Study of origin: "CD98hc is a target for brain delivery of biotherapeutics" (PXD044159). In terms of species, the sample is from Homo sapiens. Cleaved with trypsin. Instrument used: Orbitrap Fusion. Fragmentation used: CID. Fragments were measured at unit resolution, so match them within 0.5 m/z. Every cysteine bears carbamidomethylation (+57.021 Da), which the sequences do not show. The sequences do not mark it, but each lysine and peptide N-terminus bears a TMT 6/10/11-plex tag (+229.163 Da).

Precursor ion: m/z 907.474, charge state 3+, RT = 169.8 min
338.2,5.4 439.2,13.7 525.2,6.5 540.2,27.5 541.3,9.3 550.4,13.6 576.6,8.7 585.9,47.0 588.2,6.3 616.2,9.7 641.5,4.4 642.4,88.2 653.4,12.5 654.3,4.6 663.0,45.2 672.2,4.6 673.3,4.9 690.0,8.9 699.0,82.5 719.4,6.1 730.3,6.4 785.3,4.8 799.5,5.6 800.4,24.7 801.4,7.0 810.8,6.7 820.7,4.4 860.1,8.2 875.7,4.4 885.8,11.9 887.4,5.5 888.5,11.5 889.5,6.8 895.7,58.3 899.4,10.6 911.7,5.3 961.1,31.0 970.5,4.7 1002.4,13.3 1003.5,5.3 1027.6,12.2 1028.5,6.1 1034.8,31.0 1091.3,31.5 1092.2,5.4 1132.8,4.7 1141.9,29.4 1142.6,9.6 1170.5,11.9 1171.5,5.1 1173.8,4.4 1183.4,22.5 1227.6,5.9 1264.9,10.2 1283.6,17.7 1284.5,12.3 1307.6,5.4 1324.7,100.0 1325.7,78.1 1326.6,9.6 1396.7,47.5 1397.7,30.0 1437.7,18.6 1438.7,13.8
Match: EEGAGGSAGGPALLPAEGAVFLTTYR
Conf.: confident
Mods: only the fixed ones
Molecular formula: C118[13C]4H191N30[15N]O39
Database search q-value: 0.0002
Taxon: Homo sapiens
Ions assigned:
y2 338.2
y3 439.2
y4 540.2
y5 653.4
y6 800.4
y7 899.4
y8 970.5
y9 1027.6
y11 1227.6
y12 1324.7
y12(2+) 663.0
y13 1437.7
y13(2+) 719.4
y16(2+) 860.1
b4 616.2
b5 673.3
b6 730.3
b10 1002.4
b11(2+) 550.4
b12 1170.5
b12(2+) 585.9
b13 1283.6
b13(2+) 642.4
b14 1396.7
b14(2+) 699.0
b19(2+) 911.7
b20(2+) 961.1
b21(2+) 1034.8
b22(2+) 1091.3
b23(2+) 1141.9
y12-NH3 1307.6
b14-H2O(2+) 690.0
b24-H2O(2+) 1183.4
b25-H2O(2+) 1264.9
y17(2+) or b8 888.5
y4 M+1 541.3
y5 M+1 654.3
y6 M+1 801.4
b10 M+1 1003.5
y9 M+1 1028.5
b12 M+1 1171.5
b13 M+1 1284.5
y12 M+1 1325.7
b14 M+1 1397.7
y13 M+1 1438.7